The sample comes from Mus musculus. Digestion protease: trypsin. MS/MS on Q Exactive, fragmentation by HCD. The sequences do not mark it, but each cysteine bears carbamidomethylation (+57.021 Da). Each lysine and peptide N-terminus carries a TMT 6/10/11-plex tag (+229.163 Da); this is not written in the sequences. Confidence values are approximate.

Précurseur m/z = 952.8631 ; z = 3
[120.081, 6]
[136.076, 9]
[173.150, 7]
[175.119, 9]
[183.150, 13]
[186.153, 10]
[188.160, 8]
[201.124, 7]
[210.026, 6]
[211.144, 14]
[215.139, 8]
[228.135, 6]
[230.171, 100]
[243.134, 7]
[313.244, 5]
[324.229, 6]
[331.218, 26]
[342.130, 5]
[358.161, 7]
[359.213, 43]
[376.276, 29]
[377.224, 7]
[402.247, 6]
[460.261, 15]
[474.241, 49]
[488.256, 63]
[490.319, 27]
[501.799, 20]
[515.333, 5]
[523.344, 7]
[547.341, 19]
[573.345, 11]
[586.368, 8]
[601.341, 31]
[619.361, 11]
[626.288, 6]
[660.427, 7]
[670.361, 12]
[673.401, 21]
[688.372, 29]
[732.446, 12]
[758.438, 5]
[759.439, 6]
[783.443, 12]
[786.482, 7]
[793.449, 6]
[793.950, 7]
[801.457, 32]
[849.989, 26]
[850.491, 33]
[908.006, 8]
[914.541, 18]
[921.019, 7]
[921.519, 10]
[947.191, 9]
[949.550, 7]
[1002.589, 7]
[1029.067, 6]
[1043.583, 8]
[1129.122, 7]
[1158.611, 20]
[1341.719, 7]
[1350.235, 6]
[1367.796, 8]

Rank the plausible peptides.
* EEISLLEDLNQVIENRLENK	confident, 99%

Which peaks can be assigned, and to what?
[(201.124, "int. IS"), (215.139, "int. EI-CO"), (228.135, "int. LN"), (230.171, "tag ion"), (243.134, "int. EI"), (331.218, "a1"), (358.161, "int. LED"), (359.213, "b1"), (376.276, "y1"), (460.261, "a2"), (488.256, "b2"), (490.319, "y2"), (501.799, "y6 2+"), (573.345, "a3"), (601.341, "b3"), (619.361, "y3"), (670.361, "b4-H2O"), (688.372, "b4"), (732.446, "y4"), (783.443, "b5-H2O"), (793.449, "y11 2+"), (793.950, "y11 2+ isotope"), (801.457, "b5"), (849.989, "y12 2+"), (850.491, "y12 2+ isotope"), (914.541, "b6"), (947.191, "parent-NH3 3+"), (1002.589, "y6"), (1043.583, "b7"), (1158.611, "b8")]

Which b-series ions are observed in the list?
b1, b2, b3, b4, b5, b6, b7 and b8.

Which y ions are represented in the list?
y1, y2, y3, y4, y6, y11 and y12.